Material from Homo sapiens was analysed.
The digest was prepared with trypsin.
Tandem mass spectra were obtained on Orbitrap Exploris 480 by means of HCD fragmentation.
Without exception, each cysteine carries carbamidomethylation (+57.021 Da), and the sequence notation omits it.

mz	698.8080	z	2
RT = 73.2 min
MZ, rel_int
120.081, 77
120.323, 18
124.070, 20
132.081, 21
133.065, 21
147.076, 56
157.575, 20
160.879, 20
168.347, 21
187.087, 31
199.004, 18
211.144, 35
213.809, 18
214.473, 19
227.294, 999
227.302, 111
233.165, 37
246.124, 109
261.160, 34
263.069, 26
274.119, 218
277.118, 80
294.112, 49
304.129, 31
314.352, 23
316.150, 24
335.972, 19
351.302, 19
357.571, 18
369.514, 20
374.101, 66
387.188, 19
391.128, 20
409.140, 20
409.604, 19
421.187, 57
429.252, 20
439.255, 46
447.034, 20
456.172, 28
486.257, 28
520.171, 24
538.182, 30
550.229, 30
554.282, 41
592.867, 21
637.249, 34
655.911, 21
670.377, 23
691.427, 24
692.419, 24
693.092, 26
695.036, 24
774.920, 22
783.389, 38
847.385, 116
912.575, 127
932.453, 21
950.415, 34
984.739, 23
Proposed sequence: SWFEPLVEDM[Oxidation]Q
Chance of being right: 0.99
Modifications: oxidation on M10
Monoisotopic mass: 1395.6017 Da
Source protein: Apolipoprotein E (APOE, P02649)
Assigned peaks:
- 120.081: imm. F
- 147.076: y1
- 246.124: a2
- 274.119: b2
- 294.112: y2
- 391.128: y3-18
- 409.140: y3
- 421.187: b3
- 439.255: internal EPLV
- 520.171: y4-18
- 538.182: y4
- 550.229: b4
- 554.282: internal PLVED
- 637.249: y5
- 783.389: y7-64
- 847.385: y7